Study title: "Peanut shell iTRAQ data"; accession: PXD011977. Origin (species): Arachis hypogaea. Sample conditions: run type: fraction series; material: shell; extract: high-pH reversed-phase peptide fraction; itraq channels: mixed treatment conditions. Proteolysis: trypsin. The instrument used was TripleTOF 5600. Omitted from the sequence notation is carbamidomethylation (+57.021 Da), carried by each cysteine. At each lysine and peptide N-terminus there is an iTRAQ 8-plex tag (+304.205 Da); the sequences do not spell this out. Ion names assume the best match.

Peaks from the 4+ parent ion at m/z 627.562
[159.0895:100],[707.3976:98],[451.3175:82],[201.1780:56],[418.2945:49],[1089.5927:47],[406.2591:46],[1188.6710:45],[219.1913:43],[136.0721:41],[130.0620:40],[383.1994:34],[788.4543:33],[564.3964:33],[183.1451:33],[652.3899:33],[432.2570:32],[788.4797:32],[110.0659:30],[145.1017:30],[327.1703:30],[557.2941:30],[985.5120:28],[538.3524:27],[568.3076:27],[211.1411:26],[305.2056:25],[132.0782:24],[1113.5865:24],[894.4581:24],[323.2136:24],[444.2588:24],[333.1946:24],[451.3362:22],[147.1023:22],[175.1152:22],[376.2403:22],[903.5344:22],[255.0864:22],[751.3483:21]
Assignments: 333.1946 is y3 +ASR, 432.2570 is y4 +V, 707.3976 is y7 +GFA, 418.2945 is b1 +I, 985.5120 is b7, 1113.5865 is b8 +Q, 557.2941 is b8 2+, 751.3483 is b11 2+ +WSD, 159.0895 is W immonium
Candidate: IHGNSGDQWSDLWGFAVASR (prob. 90%)
Mods: only the fixed ones
Molecular formula: C105[13C]7H163N32[15N]O33
Calculated monoisotopic mass: 2506.2296 Da
Intensity explained: 28%
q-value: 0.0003
Order taken from the database: H2-D7, W9-D11, L12-W13, G14-A16, A18-R20